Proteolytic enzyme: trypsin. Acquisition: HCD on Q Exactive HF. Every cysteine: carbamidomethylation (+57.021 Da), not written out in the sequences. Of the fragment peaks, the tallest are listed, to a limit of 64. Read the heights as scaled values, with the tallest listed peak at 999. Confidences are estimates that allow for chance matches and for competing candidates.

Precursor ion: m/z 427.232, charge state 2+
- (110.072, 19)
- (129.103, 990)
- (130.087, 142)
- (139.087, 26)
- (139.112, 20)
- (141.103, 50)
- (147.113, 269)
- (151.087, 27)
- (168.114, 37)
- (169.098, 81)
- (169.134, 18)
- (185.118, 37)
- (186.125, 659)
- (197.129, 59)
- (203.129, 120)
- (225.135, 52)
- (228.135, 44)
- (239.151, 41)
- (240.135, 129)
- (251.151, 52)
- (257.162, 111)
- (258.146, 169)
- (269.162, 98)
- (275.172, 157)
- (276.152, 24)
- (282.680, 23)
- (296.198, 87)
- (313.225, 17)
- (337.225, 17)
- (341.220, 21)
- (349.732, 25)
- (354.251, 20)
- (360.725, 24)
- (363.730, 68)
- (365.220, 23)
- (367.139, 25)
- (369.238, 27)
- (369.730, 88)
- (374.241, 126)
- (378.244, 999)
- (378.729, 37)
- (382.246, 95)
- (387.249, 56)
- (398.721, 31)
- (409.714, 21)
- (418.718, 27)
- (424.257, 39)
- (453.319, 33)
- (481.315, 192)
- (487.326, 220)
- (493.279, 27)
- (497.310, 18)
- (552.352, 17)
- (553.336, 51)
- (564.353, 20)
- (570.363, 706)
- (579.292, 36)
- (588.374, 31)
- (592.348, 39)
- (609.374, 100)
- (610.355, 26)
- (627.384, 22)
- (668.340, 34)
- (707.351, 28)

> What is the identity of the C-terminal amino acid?
Lysine, K.

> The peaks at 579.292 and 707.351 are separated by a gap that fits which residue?
The observed gap, 128.059, agrees with the residue mass of glutamine (Q), 128.059.

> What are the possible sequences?
GKT[+79.9663]LVQK
Probability correct: 99%

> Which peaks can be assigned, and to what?
129.103 y1-H2O+
130.087 y1-NH3+
147.113 y1+
168.114 b2-H2O+
169.098 b2-NH3+
186.125 b2+
228.135 int VQ
257.162 y2-H2O+
258.146 y2-NH3+
269.162 b3-H3PO4+
275.172 y2+
341.220 int LVQ
349.732 y6-H3PO4++
367.139 b3+
374.241 y3+
378.244 precursor-H3PO4++
382.246 b4-H3PO4+
398.721 y6++
418.718 precursor-NH3++
481.315 b5-H3PO4+
487.326 y4+
570.363 y5-H3PO4+
579.292 b5+
609.374 b6-H3PO4+
668.340 y5+
707.351 b6+

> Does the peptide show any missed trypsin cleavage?
The missed-cleavage count is 1, with no cut after K2.